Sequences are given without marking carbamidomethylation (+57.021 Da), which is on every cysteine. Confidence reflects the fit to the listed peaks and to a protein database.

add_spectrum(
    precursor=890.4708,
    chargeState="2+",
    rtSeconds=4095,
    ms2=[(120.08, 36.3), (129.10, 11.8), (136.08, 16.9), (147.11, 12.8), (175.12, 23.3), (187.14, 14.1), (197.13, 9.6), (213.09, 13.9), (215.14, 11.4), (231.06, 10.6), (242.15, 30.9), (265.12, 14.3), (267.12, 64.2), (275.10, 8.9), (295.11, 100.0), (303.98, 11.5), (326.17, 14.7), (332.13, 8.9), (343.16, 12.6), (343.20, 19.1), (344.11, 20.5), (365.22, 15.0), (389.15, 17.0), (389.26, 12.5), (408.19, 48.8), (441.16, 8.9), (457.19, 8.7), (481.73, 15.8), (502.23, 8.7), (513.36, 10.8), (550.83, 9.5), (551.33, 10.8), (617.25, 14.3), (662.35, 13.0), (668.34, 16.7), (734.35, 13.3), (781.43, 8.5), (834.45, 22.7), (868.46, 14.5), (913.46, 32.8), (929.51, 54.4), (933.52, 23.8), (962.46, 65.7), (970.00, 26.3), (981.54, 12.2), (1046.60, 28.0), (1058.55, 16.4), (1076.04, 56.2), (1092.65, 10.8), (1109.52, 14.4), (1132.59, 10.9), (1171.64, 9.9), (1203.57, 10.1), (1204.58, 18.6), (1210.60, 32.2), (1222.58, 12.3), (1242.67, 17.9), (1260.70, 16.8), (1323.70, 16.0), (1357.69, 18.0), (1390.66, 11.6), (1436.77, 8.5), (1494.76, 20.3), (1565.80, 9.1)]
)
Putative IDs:
1. EYGGLDVLVNNAGIAFK (confidence 0.90)
Mods: none | Share of listed intensity explained: 23% | Cleavages seen: 6 of 16 | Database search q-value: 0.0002 | Protein: Carbonyl reductase [NADPH] 1 (CBR1, P16152) | Residues: 80-96 | Observed mass: 1778.927 Da
Interpreted peaks: imm(F) at 120.08 | y1-H2O at 129.10 | imm(Y) at 136.08 | y1 at 147.11 | internal AGI at 242.15 | a2 at 265.12 | b2-H2O at 275.10 | b3-H2O at 332.13 | internal GGLD at 343.16 | y3 at 365.22 | b4-H2O at 389.15 | b5-H2O at 502.23 | b6-H2O at 617.25 | y8 at 834.45 | y9 at 933.52 | y10 at 1046.60 | y12 at 1260.70

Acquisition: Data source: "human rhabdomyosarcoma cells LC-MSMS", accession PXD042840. Species of origin: Homo sapiens. The study asks how the traditional medicine Pien Tze Huang (PZH) inhibits enterovirus A71 replication. Human rhabdomyosarcoma (RD) cells infected with EV-A71 were treated with PZH or PBS for 24 h, and whole-cell proteomes were compared by label-free quantitative proteomics. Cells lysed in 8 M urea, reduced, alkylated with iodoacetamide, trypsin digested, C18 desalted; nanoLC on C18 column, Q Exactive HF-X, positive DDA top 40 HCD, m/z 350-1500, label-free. Sample details: strain: RD cell line; EV-A71 strain H; material: cells; medium: DMEM with 2% FBS; treatment: EV-A71 infection + vehicle (PBS); dose: MOI 0.01; time: 24 h. The proteins were cleaved with trypsin. Fragment ions were generated by HCD.